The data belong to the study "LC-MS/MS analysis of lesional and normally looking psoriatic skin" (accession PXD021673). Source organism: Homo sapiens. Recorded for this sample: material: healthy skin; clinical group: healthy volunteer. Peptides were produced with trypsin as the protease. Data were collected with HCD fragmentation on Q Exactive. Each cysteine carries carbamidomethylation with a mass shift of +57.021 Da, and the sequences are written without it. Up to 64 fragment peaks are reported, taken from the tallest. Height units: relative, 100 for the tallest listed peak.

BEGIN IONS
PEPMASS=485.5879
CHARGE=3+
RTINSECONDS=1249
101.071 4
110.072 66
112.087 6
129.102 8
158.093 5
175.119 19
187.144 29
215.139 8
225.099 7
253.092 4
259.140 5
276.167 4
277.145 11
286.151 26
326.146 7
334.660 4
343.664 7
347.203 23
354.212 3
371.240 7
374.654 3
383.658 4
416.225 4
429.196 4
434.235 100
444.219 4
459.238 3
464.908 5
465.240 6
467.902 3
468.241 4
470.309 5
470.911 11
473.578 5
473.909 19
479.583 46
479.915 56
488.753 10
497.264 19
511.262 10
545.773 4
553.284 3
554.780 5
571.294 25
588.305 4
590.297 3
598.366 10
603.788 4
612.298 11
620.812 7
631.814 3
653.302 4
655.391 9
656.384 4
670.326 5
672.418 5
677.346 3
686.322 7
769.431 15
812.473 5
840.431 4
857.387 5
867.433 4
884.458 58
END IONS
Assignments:
175.119 y1 +R
276.167 y2 +T
347.203 y3 +A
434.235 y4 +S
571.294 y5 +H
286.151 y5²⁺
686.322 y6 +D
343.664 y6²⁺
857.387 y8 +GN
429.196 y8²⁺
620.812 y11²⁺ +RVQ
677.346 y12²⁺ +L
215.139 b2 +TL
371.240 b3 +R
470.309 b4 +V
598.366 b5 +Q
655.391 b6 +G
769.431 b7 +N
884.458 b8 +D
511.262 b9²⁺ +H
554.780 b10²⁺ +S
590.297 b11²⁺ +A
158.093 y1-NH3
259.140 y2-NH3
416.225 y4-H2O
553.284 y5-H2O
277.145 y5-H2O²⁺
334.660 y6-H2O²⁺
612.298 y11-NH3²⁺
354.212 b3-NH3
867.433 b8-NH3
545.773 b10-H2O²⁺
631.814 b12-H2O²⁺
187.144 a2
479.583 precursor-H2O³⁺
479.915 precursor-NH3³⁺
225.099 int HS
253.092 int DH
101.071 immonium Q
110.072 immonium H
112.087 immonium R-NH3
Likeliest peptide: TLRVQGNDHSATR, 0.99
PTMs: none
Formula: C58H99N23O21
Matched intensity: 81%
Backbone bonds with an ion: 12 of 12
Protein: Inter-alpha-trypsin inhibitor heavy chain H4 (ITIH4, Q14624)
Protein positions: 896-908
Protein's organism: Homo sapiens